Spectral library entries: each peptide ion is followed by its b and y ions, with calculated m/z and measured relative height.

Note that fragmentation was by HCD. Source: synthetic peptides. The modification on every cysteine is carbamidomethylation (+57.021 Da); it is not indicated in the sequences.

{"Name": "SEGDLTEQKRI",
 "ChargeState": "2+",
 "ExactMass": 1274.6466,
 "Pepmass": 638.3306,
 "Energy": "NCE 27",
 "mzs": [217.082, 274.103, 288.203, 389.130, 416.298, 444.269, 501.783, 502.214, 530.293, 544.357, 572.783, 594.815, 603.262, 673.399, 732.305, 774.447, 860.363, 887.531, 1002.558, 1059.579],
 "intensities": [0.380, 0.060, 0.140, 0.340, 0.070, 0.250, 0.070, 0.090, 1.000, 0.170, 0.320, 0.180, 0.040, 0.240, 0.060, 0.590, 0.050, 0.330, 0.090, 0.570],
 "label": ["b2+", "b3+", "y2+", "b4+", "y3+", "y7++", "y8++", "b5+", "y9++", "y4+", "b10++", "y10++", "b6+", "y5+", "b7+", "y6+", "b8+", "y7+", "y8+", "y9+"]}

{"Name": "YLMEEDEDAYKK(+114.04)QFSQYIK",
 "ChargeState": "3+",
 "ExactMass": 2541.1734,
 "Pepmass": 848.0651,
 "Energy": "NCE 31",
 "mzs": [147.113, 260.197, 277.155, 408.195, 423.260, 537.238, 551.319, 638.351, 642.359, 723.891, 759.409, 785.419, 816.923, 881.444, 913.478, 938.957, 1003.479, 1060.468, 1068.000, 1133.520, 1155.616, 1190.062, 1283.711, 1446.774, 1517.811],
 "intensities": [0.070, 0.080, 0.700, 0.050, 0.130, 0.020, 0.070, 0.150, 0.060, 0.060, 0.130, 0.120, 0.130, 0.160, 0.120, 0.280, 0.400, 0.040, 0.540, 1.000, 0.180, 0.100, 0.120, 0.050, 0.030],
 "label": ["y1+", "y2+", "b2+", "b3+", "y3+", "b4+", "y4+", "y5+", "y9++", "y10++", "y11++", "y6+", "y12++", "y13++", "y7+", "y14++", "y15++", "b16++", "y16++", "y17++", "y8+", "y18++", "y9+", "y10+", "y11+"]}

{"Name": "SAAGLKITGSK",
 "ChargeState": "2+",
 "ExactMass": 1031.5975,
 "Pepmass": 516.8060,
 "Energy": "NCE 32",
 "mzs": [147.113, 159.076, 230.114, 234.145, 287.135, 291.166, 317.200, 373.742, 392.214, 400.219, 402.253, 437.771, 473.290, 505.298, 528.314, 633.393, 641.398, 742.446, 746.477, 799.467, 803.499, 874.536, 886.499, 945.573],
 "intensities": [0.150, 0.580, 0.120, 0.060, 0.150, 0.100, 0.030, 0.040, 0.190, 0.070, 0.260, 1.000, 0.320, 0.240, 0.020, 0.310, 0.090, 0.030, 0.110, 0.030, 0.390, 0.440, 0.040, 0.020],
 "label": ["y1+", "b2+", "b3+", "y2+", "b4+", "y3+", "y6++", "y7++", "y4+", "b5+", "y8++", "y9++", "y10++", "y5+", "b6+", "y6+", "b7+", "b8+", "y7+", "b9+", "y8+", "y9+", "b10+", "y10+"]}

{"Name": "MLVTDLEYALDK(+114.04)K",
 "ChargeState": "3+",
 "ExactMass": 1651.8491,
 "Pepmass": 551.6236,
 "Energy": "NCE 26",
 "mzs": [147.113, 245.132, 309.184, 344.200, 344.703, 389.251, 426.235, 504.278, 560.275, 617.362, 655.335, 673.359, 688.399, 704.870, 761.412, 802.401, 851.462, 965.465, 980.505],
 "intensities": [0.100, 0.750, 0.090, 0.110, 0.110, 0.140, 0.280, 0.630, 0.170, 1.000, 0.490, 0.230, 0.740, 0.960, 0.450, 0.650, 0.660, 0.180, 0.240],
 "label": ["y1+", "b2+", "y4++", "b3+", "y5++", "y2+", "y6++", "y3+", "b5+", "y4+", "y10++", "b6+", "y5+", "y11++", "y12++", "b7+", "y6+", "b8+", "y7+"]}

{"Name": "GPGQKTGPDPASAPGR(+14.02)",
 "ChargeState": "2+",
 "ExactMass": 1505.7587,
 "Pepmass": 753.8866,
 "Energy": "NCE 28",
 "mzs": [155.081, 340.162, 343.209, 414.246, 468.257, 501.278, 569.304, 584.309, 626.326, 648.339, 669.368, 676.849, 725.376, 838.405, 881.448, 938.469, 1039.517, 1164.564, 1167.612],
 "intensities": [0.050, 0.240, 0.120, 0.030, 0.180, 0.040, 0.150, 0.140, 0.050, 0.090, 1.000, 0.100, 0.040, 0.600, 0.190, 0.400, 0.500, 0.130, 0.100],
 "label": ["b2+", "b4+", "y3+", "y4+", "b5+", "y5+", "b6+", "y12++", "b7+", "y13++", "y7+", "y14++", "y15++", "b9+", "y9+", "y10+", "y11+", "b13+", "y12+"]}

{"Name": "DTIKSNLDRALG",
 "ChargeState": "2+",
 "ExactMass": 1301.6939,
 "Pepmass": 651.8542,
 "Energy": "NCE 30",
 "mzs": [189.123, 217.082, 260.160, 330.166, 416.262, 458.261, 487.275, 522.278, 531.289, 543.817, 545.293, 557.796, 594.341, 614.338, 644.373, 659.336, 758.416, 772.420, 845.448, 887.447, 973.543, 1086.627],
 "intensities": [0.020, 0.200, 0.020, 0.040, 0.130, 0.020, 0.550, 0.090, 0.090, 0.250, 0.060, 0.120, 0.170, 0.180, 0.080, 0.020, 0.220, 0.020, 1.000, 0.040, 0.420, 0.060],
 "label": ["y2+", "b2+", "y3+", "b3+", "y4+", "b4+", "y9++", "b9++", "y5+", "y10++", "b5+", "b10++", "y11++", "b11++", "y6+", "b6+", "y7+", "b7+", "y8+", "b8+", "y9+", "y10+"]}

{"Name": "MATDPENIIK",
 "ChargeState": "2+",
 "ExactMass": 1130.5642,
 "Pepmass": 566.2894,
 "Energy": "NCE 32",
 "mzs": [147.113, 203.085, 260.197, 304.133, 357.213, 373.281, 414.727, 419.159, 487.324, 616.366, 713.419, 828.446, 929.494, 1000.531],
 "intensities": [0.080, 0.460, 0.060, 0.090, 0.230, 0.030, 0.030, 0.050, 0.070, 0.030, 1.000, 0.190, 0.400, 0.200],
 "label": ["y1+", "b2+", "y2+", "b3+", "y6++", "y3+", "y7++", "b4+", "y4+", "y5+", "y6+", "y7+", "y8+", "y9+"]}